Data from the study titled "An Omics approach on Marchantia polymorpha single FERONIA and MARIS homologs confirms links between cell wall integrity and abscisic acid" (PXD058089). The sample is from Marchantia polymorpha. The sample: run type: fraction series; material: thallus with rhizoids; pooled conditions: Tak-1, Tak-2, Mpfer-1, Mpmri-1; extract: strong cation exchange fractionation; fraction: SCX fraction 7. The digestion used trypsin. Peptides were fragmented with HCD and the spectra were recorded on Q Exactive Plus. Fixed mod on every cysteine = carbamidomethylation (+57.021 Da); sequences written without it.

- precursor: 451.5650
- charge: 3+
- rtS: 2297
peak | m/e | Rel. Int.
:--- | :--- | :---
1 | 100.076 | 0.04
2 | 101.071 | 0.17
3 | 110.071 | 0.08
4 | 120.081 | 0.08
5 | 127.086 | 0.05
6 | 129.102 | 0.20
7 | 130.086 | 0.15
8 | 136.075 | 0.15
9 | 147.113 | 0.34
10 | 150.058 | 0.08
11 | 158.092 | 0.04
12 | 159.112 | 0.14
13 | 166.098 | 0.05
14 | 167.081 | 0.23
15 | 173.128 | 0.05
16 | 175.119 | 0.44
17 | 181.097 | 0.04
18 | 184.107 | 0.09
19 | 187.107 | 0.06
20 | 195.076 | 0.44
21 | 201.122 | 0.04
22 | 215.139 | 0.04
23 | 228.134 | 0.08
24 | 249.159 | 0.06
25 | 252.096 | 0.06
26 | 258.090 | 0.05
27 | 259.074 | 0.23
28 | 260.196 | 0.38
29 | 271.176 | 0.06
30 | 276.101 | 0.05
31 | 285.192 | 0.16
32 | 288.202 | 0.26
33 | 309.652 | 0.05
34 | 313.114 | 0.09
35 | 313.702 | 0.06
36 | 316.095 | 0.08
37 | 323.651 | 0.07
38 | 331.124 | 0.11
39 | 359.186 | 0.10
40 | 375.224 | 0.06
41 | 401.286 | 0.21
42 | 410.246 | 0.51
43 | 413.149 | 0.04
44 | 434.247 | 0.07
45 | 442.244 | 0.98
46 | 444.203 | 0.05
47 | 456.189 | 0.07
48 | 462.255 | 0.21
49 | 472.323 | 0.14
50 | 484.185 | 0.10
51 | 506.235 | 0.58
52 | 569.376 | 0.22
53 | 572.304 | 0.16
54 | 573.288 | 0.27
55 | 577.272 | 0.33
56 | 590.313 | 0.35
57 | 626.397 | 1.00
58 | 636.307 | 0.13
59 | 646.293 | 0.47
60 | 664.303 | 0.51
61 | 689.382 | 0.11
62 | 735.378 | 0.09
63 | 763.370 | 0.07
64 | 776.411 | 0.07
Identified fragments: 147.113: y1 | 260.196: y2 | 375.224: y3 | 462.255: y4 | 590.313: y5 | 689.382: y6 | 776.411: y7 | 506.235: b4 | 577.272: b5 | 664.303: b6 | 763.370: b7 | 129.102: y1-18 | 130.086: y1-17 | 572.304: y5-18 | 573.288: y5-17 | 646.293: b6-18 | 323.651: b6-18^2+ | 636.307: a6 | 735.378: a7 | 313.114: int. QSD-18 | 331.124: int. QSD | 101.071: imm(Q) | 120.081: imm(F)
Assignment: RFSDASVQSDIK, probability 0.99
PTMs: none
Elemental formula: C57H93N17O21
Calculated monoisotopic mass: 1351.6732 Da
Mass error: -0.0 ppm
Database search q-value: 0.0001
Species: Marchantia polymorpha
Precursor neutral mass: 1351.673 Da
Residues the ladder does not order: R1-D4
Likely co-fragmented peptide: QM[Oxidation]GPALLR/2 at m/z 451.25, with 175.119: y1 | 276.101: b2 | 288.202: y2 | 401.286: y3 | 472.323: y4 | 569.376: y5 | 626.397: y6